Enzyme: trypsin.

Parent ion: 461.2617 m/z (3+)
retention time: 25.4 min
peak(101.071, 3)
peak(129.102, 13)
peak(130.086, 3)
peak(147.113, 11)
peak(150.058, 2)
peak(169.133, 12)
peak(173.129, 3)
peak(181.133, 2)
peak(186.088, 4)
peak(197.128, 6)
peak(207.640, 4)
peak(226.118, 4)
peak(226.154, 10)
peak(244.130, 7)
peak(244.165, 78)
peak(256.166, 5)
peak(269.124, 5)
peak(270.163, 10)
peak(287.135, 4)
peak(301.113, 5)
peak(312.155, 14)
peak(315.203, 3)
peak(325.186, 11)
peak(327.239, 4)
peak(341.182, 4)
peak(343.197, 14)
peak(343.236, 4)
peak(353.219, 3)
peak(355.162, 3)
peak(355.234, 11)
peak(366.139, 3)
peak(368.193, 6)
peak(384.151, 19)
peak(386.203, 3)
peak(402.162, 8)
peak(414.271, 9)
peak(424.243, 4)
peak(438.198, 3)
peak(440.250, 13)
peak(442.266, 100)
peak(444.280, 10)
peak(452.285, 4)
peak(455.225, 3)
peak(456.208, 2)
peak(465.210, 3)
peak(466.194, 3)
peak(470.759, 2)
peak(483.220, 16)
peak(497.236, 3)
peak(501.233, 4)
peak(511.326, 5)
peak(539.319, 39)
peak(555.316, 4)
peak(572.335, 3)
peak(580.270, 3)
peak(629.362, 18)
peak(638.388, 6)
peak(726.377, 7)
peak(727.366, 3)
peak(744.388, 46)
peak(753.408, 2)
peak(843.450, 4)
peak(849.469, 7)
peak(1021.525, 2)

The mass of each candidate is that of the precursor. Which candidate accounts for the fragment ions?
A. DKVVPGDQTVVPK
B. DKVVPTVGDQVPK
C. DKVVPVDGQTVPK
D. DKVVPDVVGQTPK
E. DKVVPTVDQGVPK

Choice C (DKVVPVDGQTVPK). Per candidate, the matched b and y ions number 10 for A, 10 for B, 16 for C, 11 for D and 10 for E.

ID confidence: 99%
Explained peaks:
101.071  imm(Q)
129.102  y1-H2O
130.086  y1-NH3
147.113  y1
169.133  int(VP-CO)
186.088  int(GQ)
197.128  int(VP)
226.118  b2-H2O
226.154  y2-H2O
244.130  b2
244.165  y2
269.124  int(GQT-H2O)
270.163  b5 2+
287.135  int(GQT)
301.113  int(DGQ)
312.155  int(PVD)
315.203  a3
325.186  b3-H2O
327.239  int(KVV)
343.197  b3
343.236  y3
386.203  int(GQTV)
402.162  int(DGQT)
414.271  a4
442.266  b4
444.280  y4
470.759  y9 2+
497.236  int(PVDGQ)
511.326  a5
539.319  b5
555.316  y5-NH3
572.335  y5
629.362  y6
638.388  b6
726.377  y7-H2O
727.366  y7-NH3
744.388  y7
753.408  b7
843.450  y8
1021.525  b10-H2O